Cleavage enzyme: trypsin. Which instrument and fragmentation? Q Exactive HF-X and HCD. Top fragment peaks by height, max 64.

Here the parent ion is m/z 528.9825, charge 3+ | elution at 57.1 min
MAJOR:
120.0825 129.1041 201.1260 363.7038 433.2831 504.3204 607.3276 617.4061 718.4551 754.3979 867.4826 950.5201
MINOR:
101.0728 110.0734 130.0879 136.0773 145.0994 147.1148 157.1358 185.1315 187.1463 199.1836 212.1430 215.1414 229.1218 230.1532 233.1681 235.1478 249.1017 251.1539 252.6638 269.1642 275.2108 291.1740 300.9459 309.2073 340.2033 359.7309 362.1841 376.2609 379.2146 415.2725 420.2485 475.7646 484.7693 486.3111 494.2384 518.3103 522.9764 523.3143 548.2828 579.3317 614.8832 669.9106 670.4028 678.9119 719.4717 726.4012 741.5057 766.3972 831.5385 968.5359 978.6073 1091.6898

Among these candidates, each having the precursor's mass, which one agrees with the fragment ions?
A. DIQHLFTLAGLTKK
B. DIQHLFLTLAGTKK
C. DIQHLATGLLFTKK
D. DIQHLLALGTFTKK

The answer is DIQHLFLTLAGTKK, option B. Count of matched b and y ions: 16 for A, 22 for B, 11 for C and 11 for D.

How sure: 99%
Peak assignments: 101.0728: immonium Q, 110.0734: immonium H, 120.0825: immonium F, 129.1041: y(1)-H2O, 130.0879: y(1)-NH3, 147.1148: y(1), 157.1358: internal-LA-CO, 185.1315: internal-LA, 187.1463: internal-LT-CO, 201.1260: a(2), 212.1430: internal-TK-H2O, 215.1414: internal-LT, 229.1218: b(2), 230.1532: internal-TK, 251.1539: internal-HL, 252.6638: y(5) 2+, 275.2108: y(2), 309.2073: y(6) 2+, 359.7309: y(7) 2+, 376.2609: y(3), 379.2146: internal-IQH, 415.2725: y(4)-H2O, 433.2831: y(4), 475.7646: b(8)-H2O 2+, 484.7693: b(8) 2+, 486.3111: y(5)-H2O, 494.2384: b(4), 504.3204: y(5), 522.9764: prec-H2O 3+, 523.3143: prec-H2O 3+ M+1, 579.3317: a(5), 607.3276: b(5), 614.8832: y(11) 2+, 617.4061: y(6), 669.9106: y(12)-H2O 2+, 670.4028: y(12)-NH3 2+, 678.9119: y(12) 2+, 718.4551: y(7), 726.4012: a(6), 754.3979: b(6), 831.5385: y(8), 867.4826: b(7), 950.5201: b(8)-H2O, 968.5359: b(8), 978.6073: y(9), 1091.6898: y(10)